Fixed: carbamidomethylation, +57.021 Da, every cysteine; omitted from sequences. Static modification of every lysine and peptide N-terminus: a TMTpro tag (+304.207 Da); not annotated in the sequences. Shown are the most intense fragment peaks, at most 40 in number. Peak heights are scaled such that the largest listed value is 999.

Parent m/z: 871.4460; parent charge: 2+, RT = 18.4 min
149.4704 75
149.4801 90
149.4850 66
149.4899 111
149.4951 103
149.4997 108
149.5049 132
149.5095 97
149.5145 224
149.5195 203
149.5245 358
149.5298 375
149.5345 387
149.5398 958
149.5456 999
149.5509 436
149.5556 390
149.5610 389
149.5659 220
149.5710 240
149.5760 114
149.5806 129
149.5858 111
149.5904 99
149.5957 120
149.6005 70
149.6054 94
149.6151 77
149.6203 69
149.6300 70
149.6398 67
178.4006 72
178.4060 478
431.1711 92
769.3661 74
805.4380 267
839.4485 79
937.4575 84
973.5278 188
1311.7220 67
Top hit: no peptide assigned

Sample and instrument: Sample species: Homo sapiens. Sample details: strain: HCT116; material: cell lysate; extract: soluble fraction after 48-58 °C heat gradient; multiplexed treatments: water control, O-acetyl-ADP-ribose, ADP-ribose, nicotinamide, NAD, AMP (1 mM each). Enzymatic digestion was performed using trypsin. MS2 spectra: HCD, acquired on Orbitrap Fusion Lumos.